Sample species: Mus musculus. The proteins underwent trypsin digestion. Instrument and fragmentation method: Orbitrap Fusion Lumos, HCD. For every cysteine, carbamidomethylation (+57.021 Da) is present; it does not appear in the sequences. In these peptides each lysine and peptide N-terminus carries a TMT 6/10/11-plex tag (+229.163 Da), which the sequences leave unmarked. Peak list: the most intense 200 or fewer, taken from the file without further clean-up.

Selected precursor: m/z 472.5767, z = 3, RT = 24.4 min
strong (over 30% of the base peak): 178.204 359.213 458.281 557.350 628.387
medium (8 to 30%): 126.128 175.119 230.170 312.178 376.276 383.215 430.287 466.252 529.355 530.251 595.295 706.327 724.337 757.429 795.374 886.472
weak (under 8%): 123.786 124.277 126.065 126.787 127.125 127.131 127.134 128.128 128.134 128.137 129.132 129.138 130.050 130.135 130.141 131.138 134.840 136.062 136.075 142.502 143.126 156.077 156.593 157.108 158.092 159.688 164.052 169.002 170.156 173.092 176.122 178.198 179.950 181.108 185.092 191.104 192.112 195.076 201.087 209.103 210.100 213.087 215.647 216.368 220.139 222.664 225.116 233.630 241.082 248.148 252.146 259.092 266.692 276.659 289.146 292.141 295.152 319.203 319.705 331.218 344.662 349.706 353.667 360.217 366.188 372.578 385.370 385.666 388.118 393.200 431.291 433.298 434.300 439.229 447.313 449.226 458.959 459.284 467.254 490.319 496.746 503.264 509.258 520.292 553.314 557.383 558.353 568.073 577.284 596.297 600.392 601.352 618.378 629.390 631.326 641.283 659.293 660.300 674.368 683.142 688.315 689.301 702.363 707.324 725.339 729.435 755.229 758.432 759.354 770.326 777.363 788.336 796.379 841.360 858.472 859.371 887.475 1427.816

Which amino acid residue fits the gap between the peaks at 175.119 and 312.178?
A residue mass of 137.059, that of histidine (H), matches the observed gap of 137.059.

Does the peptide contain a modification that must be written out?
Modified: yes (oxidation on M7).

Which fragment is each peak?
175.119 -> y1 +R, 312.178 -> y2 +H, 156.593 -> y2²⁺, 383.215 -> y3 +A, 192.112 -> y3²⁺, 530.251 -> y4 +M(ox), 659.293 -> y5 +E, 788.336 -> y6 +E, 859.371 -> y7 +A, 359.213 -> b1 +E, 458.281 -> b2 +V, 557.350 -> b3 +V, 628.387 -> b4 +A, 757.429 -> b5 +E, 886.472 -> b6 +E, 157.108 -> y1-H2O, 158.092 -> y1-NH3, 295.152 -> y2-NH3, 366.188 -> y3-NH3, 466.252 -> y4-CH4SO, 595.295 -> y5-CH4SO, 641.283 -> y5-H2O, 724.337 -> y6-CH4SO, 770.326 -> y6-H2O, 385.666 -> y6-H2O²⁺, 795.374 -> y7-CH4SO, 841.360 -> y7-H2O, 331.218 -> a1, 430.287 -> a2, 529.355 -> a3, 600.392 -> a4, 729.435 -> a5, 858.472 -> a6, 173.092 -> int(AE-CO), 181.108 -> int(AH-CO), 201.087 -> int(AE), 209.103 -> int(AH), 241.082 -> int(EE-H2O), 259.092 -> int(EE), 230.170 -> whole tag, 126.128 -> reporter ion, 127.125 -> reporter ion, 127.131 -> reporter ion, 127.134 -> reporter ion, 128.128 -> reporter ion, 128.134 -> reporter ion, 128.137 -> reporter ion, 129.132 -> reporter ion, 129.138 -> reporter ion, 130.135 -> reporter ion, 130.141 -> reporter ion, 131.138 -> reporter ion, 176.122 -> y1 iso1, 360.217 -> b1 iso1, 431.291 -> a2 iso1, 459.284 -> b2 iso1, 467.254 -> y4-CH4SO iso1, 558.353 -> b3 iso1, 596.297 -> y5-CH4SO iso1, 629.390 -> b4 iso1, 660.300 -> y5 iso1, 725.339 -> y6-CH4SO iso1, 758.432 -> b5 iso1, 796.379 -> y7-CH4SO iso1, 887.475 -> b6 iso1

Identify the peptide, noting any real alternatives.
EVVAEEM(ox)AHR - very high

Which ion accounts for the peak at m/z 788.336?
m/z 788.336 corresponds to y6, i.e. the last 6 residues (EEMAHR), charge 1+.

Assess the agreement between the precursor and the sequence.
The theoretical value, m/z 472.5765, yields a relative error of +0.4 ppm.

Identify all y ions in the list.
y1, y2, y3, y4, y5, y6 and y7.